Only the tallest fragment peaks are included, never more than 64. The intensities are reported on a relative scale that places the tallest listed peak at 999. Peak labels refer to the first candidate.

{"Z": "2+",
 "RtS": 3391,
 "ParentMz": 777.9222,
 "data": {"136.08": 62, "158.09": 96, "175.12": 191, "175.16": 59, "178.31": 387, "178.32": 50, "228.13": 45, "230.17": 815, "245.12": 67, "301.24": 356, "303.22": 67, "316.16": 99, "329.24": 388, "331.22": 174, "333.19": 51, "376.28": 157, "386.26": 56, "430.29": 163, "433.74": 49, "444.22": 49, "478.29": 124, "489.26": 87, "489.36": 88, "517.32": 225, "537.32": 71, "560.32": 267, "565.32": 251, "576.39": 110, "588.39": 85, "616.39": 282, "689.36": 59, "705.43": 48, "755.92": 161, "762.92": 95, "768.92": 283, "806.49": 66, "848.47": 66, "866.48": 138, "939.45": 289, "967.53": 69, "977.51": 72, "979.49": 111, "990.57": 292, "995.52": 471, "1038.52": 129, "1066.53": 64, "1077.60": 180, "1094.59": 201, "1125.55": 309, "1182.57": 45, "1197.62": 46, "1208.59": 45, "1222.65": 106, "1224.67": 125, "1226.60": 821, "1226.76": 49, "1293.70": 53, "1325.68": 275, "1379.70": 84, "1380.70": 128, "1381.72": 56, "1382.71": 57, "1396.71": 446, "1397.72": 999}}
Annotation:
- y1, 175.12
- y3, 333.19
- y5, 560.32
- y6, 689.36
- y8, 939.45
- y9, 1038.52
- y10, 1125.55
- y11, 1226.60
- b1, 329.24
- b2, 430.29
- b3, 517.32
- b4, 616.39
- b6, 866.48
- b7, 995.52
- b8, 1094.59
- b9, 1222.65
- b10, 1293.70
- y1-NH3, 158.09
- y2-NH3, 245.12
- y3-NH3, 316.16
- y4-NH3, 444.22
- y11-H2O, 1208.59
- b6-H2O, 848.47
- b7-H2O, 977.51
- a1, 301.24
- a4, 588.39
- a7, 967.53
- prec-H2O++, 768.92
- int. VQ, 228.13
- imm Y, 136.08
- whole tag, 230.17
Call: [TMT6plex]-VTSVYSEVQASR
Probability correct: 99%
Modified residues: a TMT 6/10/11-plex tag on the N-terminus; Elemental formula: C64[13C]4H112N17[15N]O23; Share of listed intensity explained: 56%; Bond coverage: 10 of 11; Precursor neutral mass: 1553.830 Da; Residues the ladder does not order: Y5-S6
Likely co-fragmented peptide: [TMT6plex]-TFSPSTESLK[TMT6plex] (2+), giving y1 376.28, b2 478.29, y2 489.36, b3 565.32, y3 576.39, y4 705.43, y5 806.49, b7 979.49, y7 990.57, b8 1066.53, y8 1077.60, y9 1224.67

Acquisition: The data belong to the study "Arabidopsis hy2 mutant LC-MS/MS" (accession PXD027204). Sample species: Arabidopsis thaliana. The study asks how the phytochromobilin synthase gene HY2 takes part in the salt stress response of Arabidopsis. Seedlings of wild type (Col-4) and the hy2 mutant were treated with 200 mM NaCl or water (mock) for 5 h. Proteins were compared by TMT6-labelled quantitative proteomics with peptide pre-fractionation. The sample: strain: Col-4; material: seedlings; genotype: wild type; medium: half-strength Murashige and Skoog, 1% sucrose, agar; fraction: 5. Enzyme used for proteolysis: trypsin. Fragmentation was carried out by HCD, with Orbitrap Fusion Lumos as the instrument.